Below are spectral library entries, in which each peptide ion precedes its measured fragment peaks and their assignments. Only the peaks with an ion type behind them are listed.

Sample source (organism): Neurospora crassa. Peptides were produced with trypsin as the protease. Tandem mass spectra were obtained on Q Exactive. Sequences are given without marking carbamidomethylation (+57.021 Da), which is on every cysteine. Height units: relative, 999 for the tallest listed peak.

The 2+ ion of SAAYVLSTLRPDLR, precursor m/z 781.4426
131.082  38 a2 / 136.076  129 imm Y / 158.093  33 y1-NH3 / 159.076  78 b2 / 175.119  178 y1 / 207.113  25 int. AY-CO /
230.114  158 b3 / 235.108  23 int. AY / 271.177  55 y2-NH3 / 288.204  999 y2 / 365.182  64 a4 / 393.178  91 b4 /
492.247  40 b5 / 500.286  39 y4 / 702.402  26 y12++ / 772.436  27 precursor-H2O++ / 940.524  72 y8-NH3 / 957.550  23 y8 /
1053.609  81 y9-NH3 / 1062.596  31 b10 / 1070.642  29 y9 / 1152.676  39 y10-NH3 / 1274.677  450 b12
How sure: high, 99%

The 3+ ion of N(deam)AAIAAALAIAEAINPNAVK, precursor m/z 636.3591
102.056  218 imm E / 129.103  477 y1-H2O / 130.087  216 y1-NH3 / 147.113  390 y1 / 157.134  527 int. AI-CO / 159.077  473 a2 /
173.093  169 int. AE-CO / 185.129  447 int. AI / 186.088  241 int. NA / 187.072  659 b2 / 201.088  381 int. AE / 212.104  400 int. NP /
214.120  184 int. AAA / 256.167  319 int. AAI / 258.109  740 b3 / 283.142  574 int. PNA / 285.157  180 int. NAV / 317.220  162 y3 /
327.204  415 int. AAIA / 371.193  169 b4 / 382.211  220 int. PNAV / 513.267  165 b6 / 528.315  999 y5 / 584.305  552 b7 /
642.360  473 y6 / 697.392  282 b8 / 755.442  371 y7 / 768.431  279 b9 / 826.482  359 y8 / 955.528  269 y9 /
1026.560  311 y10
How sure: high, 98%

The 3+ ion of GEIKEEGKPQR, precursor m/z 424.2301
102.056  86 imm E / 158.092  41 y1-NH3 / 159.077  337 a2 / 175.119  353 y1 / 186.124  187 int. GK / 187.072  166 b2 /
200.620  204 y3++ / 226.119  100 int. PQ / 242.187  65 int. IK / 286.149  52 y2-NH3 / 303.178  117 y2 / 348.694  37 y6-H2O++ /
371.229  35 int. EIK / 382.219  50 y3-H2O / 383.205  118 y3-NH3 / 400.231  999 y3 / 413.216  85 y7-H2O++ / 422.218  66 y7++ /
444.210  42 int. KEEG / 477.755  64 y8-NH3++ / 486.268  236 y8++ / 539.281  45 b5-H2O / 542.808  51 y9++ / 585.349  137 y5 /
714.390  166 y6 / 843.434  239 y7
How sure: high, 99%